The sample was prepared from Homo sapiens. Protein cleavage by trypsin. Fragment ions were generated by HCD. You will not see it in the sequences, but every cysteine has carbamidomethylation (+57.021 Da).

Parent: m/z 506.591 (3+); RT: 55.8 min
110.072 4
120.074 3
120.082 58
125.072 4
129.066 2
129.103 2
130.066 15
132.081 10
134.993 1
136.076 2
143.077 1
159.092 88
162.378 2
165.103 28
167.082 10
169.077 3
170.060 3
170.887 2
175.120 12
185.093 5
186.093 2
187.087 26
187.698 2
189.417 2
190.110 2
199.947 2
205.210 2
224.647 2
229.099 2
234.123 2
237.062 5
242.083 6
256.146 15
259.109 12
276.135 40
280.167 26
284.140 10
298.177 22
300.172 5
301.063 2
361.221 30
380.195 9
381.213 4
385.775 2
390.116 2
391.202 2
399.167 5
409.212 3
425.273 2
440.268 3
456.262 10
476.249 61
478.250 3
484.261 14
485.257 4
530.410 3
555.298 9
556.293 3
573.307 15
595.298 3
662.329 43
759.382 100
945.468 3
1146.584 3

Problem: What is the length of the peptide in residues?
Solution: It has 12 residues.

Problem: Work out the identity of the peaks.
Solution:
175.120 → y1
361.221 → y3
476.249 → y4
662.329 → y5
380.195 → y6++
945.468 → y7
276.135 → b2
573.307 → b5
759.382 → b6
259.109 → b2-NH3
555.298 → b5-H2O
167.082 → int. PS-H2O
185.093 → int. PS
256.146 → int. WP-CO
280.167 → int. PSL-H2O
284.140 → int. WP
298.177 → int. PSL
300.172 → int. LW
399.167 → int. PWD
484.261 → int. PSLW
120.082 → imm(F)
159.092 → imm(W)

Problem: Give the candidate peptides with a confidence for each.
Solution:
1. FQPSLWPWDSVR (0.99)

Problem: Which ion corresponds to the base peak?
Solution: Ion: b6. m/z: 759.382. Corresponds to the first 6 residues (FQPSLW), charge 1+.

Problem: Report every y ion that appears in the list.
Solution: y1, y3, y4, y5, y6 and y7.